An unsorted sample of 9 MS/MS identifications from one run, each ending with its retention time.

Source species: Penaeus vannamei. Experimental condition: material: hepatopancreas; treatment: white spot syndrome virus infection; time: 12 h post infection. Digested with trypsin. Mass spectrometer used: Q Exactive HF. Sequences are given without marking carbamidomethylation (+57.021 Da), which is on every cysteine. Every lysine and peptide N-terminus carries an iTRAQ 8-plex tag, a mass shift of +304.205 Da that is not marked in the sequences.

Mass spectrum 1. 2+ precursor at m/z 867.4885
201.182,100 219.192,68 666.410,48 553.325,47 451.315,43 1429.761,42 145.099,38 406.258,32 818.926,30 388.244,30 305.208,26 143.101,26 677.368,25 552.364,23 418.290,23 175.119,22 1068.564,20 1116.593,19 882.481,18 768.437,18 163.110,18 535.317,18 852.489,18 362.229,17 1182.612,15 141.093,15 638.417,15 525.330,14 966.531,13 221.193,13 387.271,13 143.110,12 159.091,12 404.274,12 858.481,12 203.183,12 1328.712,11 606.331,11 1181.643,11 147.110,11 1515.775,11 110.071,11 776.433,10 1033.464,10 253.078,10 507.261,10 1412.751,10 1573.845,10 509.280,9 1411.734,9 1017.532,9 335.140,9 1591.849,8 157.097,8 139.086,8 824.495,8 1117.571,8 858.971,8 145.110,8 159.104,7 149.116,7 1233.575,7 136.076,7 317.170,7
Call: TFLWNSETK
Match probability: 99%
Fragment annotation: y1 = 451.315, y2 = 552.364, y4 = 768.437, y5 = 882.481, y6 = 1068.564, y7 = 1181.643, y8 = 1328.712, b1 = 406.258, b2 = 553.325, b3 = 666.410, b4 = 852.489, b5 = 966.531, b7 = 1182.612, b2-H2O = 535.317, a2 = 525.330, a3 = 638.417, a4 = 824.495, prec-H2O²⁺ = 858.481, prec-NH3²⁺ = 858.971, Imm-W = 159.091
RT: 42.1 min

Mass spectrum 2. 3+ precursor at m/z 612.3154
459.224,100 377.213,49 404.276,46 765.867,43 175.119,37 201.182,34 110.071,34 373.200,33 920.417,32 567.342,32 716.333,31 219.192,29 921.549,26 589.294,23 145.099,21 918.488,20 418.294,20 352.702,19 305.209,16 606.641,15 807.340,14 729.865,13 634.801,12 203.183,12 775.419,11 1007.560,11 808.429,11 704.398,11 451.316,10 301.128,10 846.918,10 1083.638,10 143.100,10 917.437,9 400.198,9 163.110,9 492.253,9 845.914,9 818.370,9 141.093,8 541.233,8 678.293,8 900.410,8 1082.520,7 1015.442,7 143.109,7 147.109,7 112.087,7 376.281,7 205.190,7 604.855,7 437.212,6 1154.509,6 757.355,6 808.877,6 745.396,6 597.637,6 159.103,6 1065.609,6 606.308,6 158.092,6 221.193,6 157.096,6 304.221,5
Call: VYHVDGDRPDTTR
Match probability: 99%
Fragment annotation: y1 = 175.119, y3 = 377.213, y5 = 589.294, y6 = 745.396, y6²⁺ = 373.200, y8 = 917.437, y8²⁺ = 459.224, y11²⁺ = 634.801, y12²⁺ = 716.333, b1 = 404.276, b2 = 567.342, b3 = 704.398, b3²⁺ = 352.702, b5 = 918.488, b10²⁺ = 729.865, y1-NH3 = 158.092, y8-NH3 = 900.410, y9-NH3 = 1015.442, a1 = 376.281, prec-H2O³⁺ = 606.308, prec-NH3³⁺ = 606.641, int YH = 301.128, int YHV = 400.198, Imm-H = 110.071, Imm-R-NH3 = 112.087, whole tag = 305.209
RT: 20.8 min

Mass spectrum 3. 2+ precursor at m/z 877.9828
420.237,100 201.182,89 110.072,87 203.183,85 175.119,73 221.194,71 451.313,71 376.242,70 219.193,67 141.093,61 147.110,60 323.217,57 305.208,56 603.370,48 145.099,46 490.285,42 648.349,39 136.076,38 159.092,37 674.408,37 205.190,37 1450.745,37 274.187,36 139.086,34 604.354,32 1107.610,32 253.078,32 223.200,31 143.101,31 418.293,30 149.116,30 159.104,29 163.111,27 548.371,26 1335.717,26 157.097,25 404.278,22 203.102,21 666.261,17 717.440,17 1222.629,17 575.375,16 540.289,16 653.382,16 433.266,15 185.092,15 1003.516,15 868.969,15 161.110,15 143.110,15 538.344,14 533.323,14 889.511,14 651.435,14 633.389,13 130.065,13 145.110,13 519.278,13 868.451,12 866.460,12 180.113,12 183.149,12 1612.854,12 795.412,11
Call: DIDFAHVIHEVR
Match probability: 99%
Fragment annotation: y1 = 175.119, y2 = 274.187, y4 = 540.289, y5 = 653.382, y7 = 889.511, y9 = 1107.610, y10 = 1222.629, y11 = 1335.717, b1 = 420.237, b2 = 533.323, b3 = 648.349, b4 = 795.412, b5 = 866.460, b6 = 1003.516, prec-H2O²⁺ = 868.969, Imm-H = 110.072
RT: 41.6 min

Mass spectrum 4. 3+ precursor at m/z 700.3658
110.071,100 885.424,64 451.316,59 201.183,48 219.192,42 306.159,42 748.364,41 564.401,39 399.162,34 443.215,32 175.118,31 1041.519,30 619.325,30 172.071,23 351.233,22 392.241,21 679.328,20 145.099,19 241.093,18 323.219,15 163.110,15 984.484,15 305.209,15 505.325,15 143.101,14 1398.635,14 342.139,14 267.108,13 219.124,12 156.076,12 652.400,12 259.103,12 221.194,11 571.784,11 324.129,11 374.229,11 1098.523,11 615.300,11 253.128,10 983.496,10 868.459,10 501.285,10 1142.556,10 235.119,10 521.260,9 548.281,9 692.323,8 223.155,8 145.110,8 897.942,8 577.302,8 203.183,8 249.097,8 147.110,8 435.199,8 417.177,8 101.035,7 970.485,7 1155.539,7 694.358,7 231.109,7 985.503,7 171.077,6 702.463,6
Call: SLFTDDDGNEHLK
Match probability: 99%
Fragment annotation: y1 = 451.316, y2 = 564.401, y3²⁺ = 351.233, y6²⁺ = 501.285, b1 = 392.241, b2 = 505.325, b3 = 652.400, b5 = 868.459, b6 = 983.496, b7 = 1098.523, b8 = 1155.539, b10 = 1398.635, prec-H2O³⁺ = 694.358, Imm-H = 110.071, whole tag = 305.209
RT: 34.5 min

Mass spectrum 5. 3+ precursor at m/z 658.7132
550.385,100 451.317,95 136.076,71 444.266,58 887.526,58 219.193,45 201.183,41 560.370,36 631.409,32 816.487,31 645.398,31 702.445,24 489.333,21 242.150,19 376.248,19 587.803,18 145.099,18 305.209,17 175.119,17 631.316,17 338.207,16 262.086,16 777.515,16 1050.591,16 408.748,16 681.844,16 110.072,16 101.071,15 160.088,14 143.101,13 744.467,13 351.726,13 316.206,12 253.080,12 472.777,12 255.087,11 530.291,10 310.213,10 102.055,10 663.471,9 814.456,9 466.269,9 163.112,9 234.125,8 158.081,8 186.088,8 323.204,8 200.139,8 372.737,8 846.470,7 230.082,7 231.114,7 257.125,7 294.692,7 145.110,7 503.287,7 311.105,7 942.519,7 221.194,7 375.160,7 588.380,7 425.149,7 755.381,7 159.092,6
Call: ALAAANAYM(+15.99)NIVK
Match probability: 99%
Fragment annotation: y1 = 451.317, y2 = 550.385, y3 = 663.471, y4 = 777.515, b1 = 376.248, b2 = 489.333, b3 = 560.370, b4 = 631.409, b5 = 702.445, b6 = 816.487, b7 = 887.526, b8 = 1050.591, int AN = 186.088, int AAN = 257.125, int M(+15.99)N = 262.086, int YM(+15.99) = 311.105, int YM(+15.99)N = 425.149, Imm-Y = 136.076
RT: 44.1 min

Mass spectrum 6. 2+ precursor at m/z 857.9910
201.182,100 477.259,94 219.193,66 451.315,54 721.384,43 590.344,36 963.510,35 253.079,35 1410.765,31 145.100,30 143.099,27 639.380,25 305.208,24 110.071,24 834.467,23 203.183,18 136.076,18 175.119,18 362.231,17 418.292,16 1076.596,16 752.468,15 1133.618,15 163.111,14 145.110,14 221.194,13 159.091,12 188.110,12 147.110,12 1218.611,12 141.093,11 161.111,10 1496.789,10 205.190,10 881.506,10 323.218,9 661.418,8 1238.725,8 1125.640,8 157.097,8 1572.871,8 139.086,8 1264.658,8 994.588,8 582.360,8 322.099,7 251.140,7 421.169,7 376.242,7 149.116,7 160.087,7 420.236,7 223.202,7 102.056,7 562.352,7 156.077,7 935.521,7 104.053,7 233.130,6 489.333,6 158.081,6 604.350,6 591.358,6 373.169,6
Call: GDIMLELGMK
Match probability: 99%
Fragment annotation: y1 = 451.315, y2 = 582.360, y3 = 639.380, y4 = 752.468, y5 = 881.506, y6 = 994.588, y7 = 1125.640, y8 = 1238.725, b1 = 362.231, b2 = 477.259, b3 = 590.344, b4 = 721.384, b5 = 834.467, b6 = 963.510, b7 = 1076.596, b8 = 1133.618, b9 = 1264.658, a3 = 562.352, a6 = 935.521, Imm-E = 102.056, Imm-M = 104.053
RT: 50.7 min

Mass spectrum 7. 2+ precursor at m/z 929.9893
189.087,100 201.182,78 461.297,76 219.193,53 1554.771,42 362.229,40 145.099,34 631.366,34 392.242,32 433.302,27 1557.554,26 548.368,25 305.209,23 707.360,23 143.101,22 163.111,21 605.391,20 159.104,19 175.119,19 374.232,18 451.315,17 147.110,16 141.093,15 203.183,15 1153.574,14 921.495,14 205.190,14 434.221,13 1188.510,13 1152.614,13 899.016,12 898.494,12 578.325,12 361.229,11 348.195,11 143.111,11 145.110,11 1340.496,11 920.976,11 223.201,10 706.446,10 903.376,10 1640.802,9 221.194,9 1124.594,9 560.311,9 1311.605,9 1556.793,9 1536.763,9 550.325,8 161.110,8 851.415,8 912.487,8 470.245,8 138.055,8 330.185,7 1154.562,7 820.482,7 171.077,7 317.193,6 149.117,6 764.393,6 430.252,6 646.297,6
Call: SWEGSSTNTGPK
Match probability: 99%
Fragment annotation: y1 = 451.315, y2 = 548.368, y3 = 605.391, y4 = 706.446, y5 = 820.482, y9 = 1152.614, b1 = 392.242, b2 = 578.325, b3 = 707.360, b4 = 764.393, b5 = 851.415, b10 = 1311.605, b2-H2O = 560.311, a2 = 550.325, prec-H2O²⁺ = 920.976
RT: 25.4 min

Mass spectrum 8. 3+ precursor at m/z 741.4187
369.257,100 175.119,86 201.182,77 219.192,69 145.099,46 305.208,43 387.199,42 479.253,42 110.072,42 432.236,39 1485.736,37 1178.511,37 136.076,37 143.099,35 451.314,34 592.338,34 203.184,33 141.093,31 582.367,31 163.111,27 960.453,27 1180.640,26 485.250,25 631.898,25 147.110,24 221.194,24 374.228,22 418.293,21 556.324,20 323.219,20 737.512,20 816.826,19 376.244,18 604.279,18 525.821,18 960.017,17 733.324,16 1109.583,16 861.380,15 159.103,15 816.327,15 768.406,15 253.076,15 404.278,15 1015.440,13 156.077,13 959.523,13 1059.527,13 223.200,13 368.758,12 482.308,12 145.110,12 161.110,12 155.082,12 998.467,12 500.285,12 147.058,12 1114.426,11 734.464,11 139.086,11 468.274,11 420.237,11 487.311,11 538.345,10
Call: KPESLVVQEGDWAR
Match probability: 99%
Fragment annotation: y1 = 175.119, y3 = 432.236, y5 = 604.279, y6 = 733.324, y7 = 861.380, y8 = 960.453, y9 = 1059.527, y13 = 1485.736, b1 = 737.512, b1²⁺ = 369.257, b3²⁺ = 482.308, b4²⁺ = 525.821, b5²⁺ = 582.367, b6²⁺ = 631.898
RT: 37.8 min

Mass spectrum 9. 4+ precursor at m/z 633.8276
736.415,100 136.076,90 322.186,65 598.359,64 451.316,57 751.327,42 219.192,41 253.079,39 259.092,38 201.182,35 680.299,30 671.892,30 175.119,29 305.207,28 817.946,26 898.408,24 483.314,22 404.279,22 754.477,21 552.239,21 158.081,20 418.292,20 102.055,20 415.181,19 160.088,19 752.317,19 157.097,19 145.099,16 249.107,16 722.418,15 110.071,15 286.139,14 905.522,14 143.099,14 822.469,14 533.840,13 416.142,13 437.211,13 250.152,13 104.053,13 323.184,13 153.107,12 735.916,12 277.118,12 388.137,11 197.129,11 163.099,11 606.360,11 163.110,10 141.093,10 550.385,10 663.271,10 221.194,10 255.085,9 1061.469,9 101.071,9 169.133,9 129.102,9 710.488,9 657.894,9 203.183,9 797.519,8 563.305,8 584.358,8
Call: VKETEFEYFAQDDFR
Match probability: 99%
Fragment annotation: y1 = 175.119, y2 = 322.186, y3 = 437.211, y4 = 552.239, y5 = 680.299, y6 = 751.327, y7 = 898.408, y8 = 1061.469, b1 = 404.279, b3²⁺ = 483.314, b4²⁺ = 533.840, b5²⁺ = 598.359, b6²⁺ = 671.892, b7²⁺ = 736.415, b8²⁺ = 817.946, y5-NH3 = 663.271, int EF = 277.118, Imm-Q = 101.071, Imm-E = 102.055, Imm-Y = 136.076
RT: 47.1 min